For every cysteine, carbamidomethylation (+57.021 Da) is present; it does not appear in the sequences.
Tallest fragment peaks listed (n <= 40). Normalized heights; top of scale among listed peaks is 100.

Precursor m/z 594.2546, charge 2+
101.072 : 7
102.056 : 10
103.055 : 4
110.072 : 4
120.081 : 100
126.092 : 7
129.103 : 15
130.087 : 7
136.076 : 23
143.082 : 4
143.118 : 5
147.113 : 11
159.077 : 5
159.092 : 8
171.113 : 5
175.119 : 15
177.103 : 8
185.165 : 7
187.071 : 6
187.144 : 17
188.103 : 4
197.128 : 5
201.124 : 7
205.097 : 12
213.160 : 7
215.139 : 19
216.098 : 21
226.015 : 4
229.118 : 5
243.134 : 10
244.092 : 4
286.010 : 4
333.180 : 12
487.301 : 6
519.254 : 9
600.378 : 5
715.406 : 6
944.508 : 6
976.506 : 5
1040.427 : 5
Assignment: FGEDGYWGEK
Probability: 99%
Mods: none; Matched intensity: 54%; Cleavages seen: 5 of 9; Measured neutral mass: 1186.495 Da
Peaks accounted for: {"Imm-E": 102.06, "Imm-F": 120.08, "y1-H2O": 129.10, "y1-NH3": 130.09, "Imm-Y": 136.08, "y1": 147.11, "internal GE-CO": 159.08, "Imm-W": 159.09, "a2": 177.10, "internal GE": 187.07, "b2": 205.10, "y3": 333.18, "y4": 519.25, "y9": 1040.43}

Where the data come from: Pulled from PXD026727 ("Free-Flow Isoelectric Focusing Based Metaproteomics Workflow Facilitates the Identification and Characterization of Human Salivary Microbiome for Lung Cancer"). Cleaved with trypsin. Run on Q Exactive Plus, fragmented with HCD.